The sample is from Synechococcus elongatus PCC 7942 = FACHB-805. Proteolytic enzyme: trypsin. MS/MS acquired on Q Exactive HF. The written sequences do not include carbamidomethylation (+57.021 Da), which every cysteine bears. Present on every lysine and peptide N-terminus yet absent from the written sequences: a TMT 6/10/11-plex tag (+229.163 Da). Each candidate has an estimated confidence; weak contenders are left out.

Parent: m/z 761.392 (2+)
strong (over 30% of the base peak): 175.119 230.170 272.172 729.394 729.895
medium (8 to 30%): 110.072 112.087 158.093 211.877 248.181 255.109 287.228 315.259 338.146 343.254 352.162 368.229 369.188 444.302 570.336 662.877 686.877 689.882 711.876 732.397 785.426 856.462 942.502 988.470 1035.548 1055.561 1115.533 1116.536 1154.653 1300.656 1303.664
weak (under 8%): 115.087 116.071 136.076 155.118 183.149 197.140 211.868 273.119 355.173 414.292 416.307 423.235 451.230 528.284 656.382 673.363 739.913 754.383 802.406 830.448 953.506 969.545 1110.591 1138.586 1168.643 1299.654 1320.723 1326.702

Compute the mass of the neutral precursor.
Neutral mass: 1520.769 Da; formula: (m/z − 1.00728) × 2.

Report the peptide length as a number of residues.
Residue count: 11.

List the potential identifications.
ITM[Oxidation]EEAIQADR [99%]

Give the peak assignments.
112.087 (Imm-R-NH3), 158.093 (y1-NH3), 175.119 (y1), 230.170 (intact tag), 273.119 (y2-NH3), 315.259 (a1), 343.254 (b1), 416.307 (a2), 444.302 (b2), 656.382 (b4-CH4SO), 673.363 (y6), 729.394 (parent-CH4SO^2), 785.426 (b5-CH4SO), 802.406 (y7), 856.462 (b6-CH4SO), 969.545 (b7-CH4SO), 1115.533 (y10-CH4SO), 1116.536 (y10-CH4SO+i), 1168.643 (b9-CH4SO)

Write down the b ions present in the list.
b1 and b2.

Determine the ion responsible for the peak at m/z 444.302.
m/z 444.302 = b2; the first 2 residues (IT), charge 1+.